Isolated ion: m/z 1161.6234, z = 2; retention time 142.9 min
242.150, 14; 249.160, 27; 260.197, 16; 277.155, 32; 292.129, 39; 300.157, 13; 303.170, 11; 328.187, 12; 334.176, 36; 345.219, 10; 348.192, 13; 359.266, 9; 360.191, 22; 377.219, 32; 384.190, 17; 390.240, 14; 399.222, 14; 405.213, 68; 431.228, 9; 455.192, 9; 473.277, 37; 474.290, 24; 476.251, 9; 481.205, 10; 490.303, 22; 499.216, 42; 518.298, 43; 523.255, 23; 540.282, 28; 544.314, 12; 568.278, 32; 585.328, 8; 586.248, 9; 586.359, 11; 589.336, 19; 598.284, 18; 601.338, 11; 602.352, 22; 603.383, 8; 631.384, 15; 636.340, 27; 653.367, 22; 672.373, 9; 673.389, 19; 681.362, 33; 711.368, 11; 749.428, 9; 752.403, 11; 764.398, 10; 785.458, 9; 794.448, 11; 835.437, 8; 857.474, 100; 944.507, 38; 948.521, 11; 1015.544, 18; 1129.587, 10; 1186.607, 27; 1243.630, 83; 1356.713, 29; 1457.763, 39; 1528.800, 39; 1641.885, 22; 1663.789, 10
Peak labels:
242.150: int. LGA
249.160: a2
260.197: y2
277.155: b2
292.129: int. GAY
328.187: int. DVL
334.176: b3
348.192: int. AYL
359.266: y3
377.219: a4
384.190: int. PSAQ
390.240: int. YLL
405.213: b4
474.290: y4
499.216: int. PSAQD
540.282: a5
568.278: b5
585.328: y5-NH3
598.284: int. PSAQDV
602.352: y5
653.367: a6
673.389: y6
681.362: b6
794.448: b7
857.474: y8
944.507: y9
948.521: b9-H2O
1015.544: y10
1129.587: y11
1186.607: y12
1243.630: y13
1356.713: y14
1457.763: y15
1528.800: y16
1641.885: y17
Matches:
1. YLGAYLLATLGGNASPSAQDVLK | secure, 99%
Mods: none
Calculated monoisotopic mass: 2321.2267 Da
Source protein: Large ribosomal subunit protein P2 (rplp-2.1, O01504)
Protein positions: 3-25
Organism: Caenorhabditis elegans
Order not fixed by the main ion series: Y1-L2, P16-S17, L22-K23

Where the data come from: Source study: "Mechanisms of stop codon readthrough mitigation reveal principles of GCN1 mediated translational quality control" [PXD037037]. Species in the dataset: Caenorhabditis elegans and Homo sapiens. The digestion used trypsin. Instrument = Q Exactive HF; fragmentation = HCD.